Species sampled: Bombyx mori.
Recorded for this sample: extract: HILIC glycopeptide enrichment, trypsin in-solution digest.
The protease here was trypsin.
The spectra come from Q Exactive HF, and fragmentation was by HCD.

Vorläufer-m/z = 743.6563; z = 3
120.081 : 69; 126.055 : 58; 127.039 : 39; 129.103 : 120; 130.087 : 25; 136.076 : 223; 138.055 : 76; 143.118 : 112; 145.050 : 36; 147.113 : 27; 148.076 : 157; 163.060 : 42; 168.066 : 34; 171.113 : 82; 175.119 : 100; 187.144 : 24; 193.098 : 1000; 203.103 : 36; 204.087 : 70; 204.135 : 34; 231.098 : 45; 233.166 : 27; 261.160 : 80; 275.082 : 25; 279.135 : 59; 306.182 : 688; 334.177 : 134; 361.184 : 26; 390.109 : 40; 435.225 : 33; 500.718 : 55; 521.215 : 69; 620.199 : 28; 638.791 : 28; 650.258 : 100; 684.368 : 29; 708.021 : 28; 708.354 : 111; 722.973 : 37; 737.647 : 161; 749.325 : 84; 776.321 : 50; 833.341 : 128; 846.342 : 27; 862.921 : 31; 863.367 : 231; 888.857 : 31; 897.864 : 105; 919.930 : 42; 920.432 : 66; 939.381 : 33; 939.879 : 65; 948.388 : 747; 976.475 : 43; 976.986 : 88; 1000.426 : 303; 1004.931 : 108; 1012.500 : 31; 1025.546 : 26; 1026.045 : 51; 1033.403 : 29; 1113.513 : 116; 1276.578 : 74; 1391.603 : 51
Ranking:
1. (cam)-YLTENC(cam)DYLHNVEC(cam)GER [80%]
Measured neutral mass: 2227.947 Da
Assignments: 136.08 (Imm-Y); 175.12 (y_1); 193.10 (a_1); 203.10 (int TE-CO); 231.10 (int TE); 275.08 (int NC(cam)); 306.18 (a_2); 334.18 (b_2); 361.18 (y_3); 390.11 (int NC(cam)D); 435.23 (b_3); 500.72 (y_8^2+); 521.22 (y_4); 638.79 (y_10^2+); 650.26 (y_5); 737.65 (prec-H2O^3+); 749.33 (y_6); 776.32 (y_12^2+); 833.34 (y_13^2+); 846.34 (y_7-NH3); 863.37 (y_7); 888.86 (y_14-H2O^2+); 897.86 (y_14^2+); 939.38 (y_15-H2O^2+); 939.88 (y_15-NH3^2+); 948.39 (y_15^2+); 1000.43 (y_8); 1004.93 (y_16^2+); 1113.51 (y_9); 1276.58 (y_10); 1391.60 (y_11)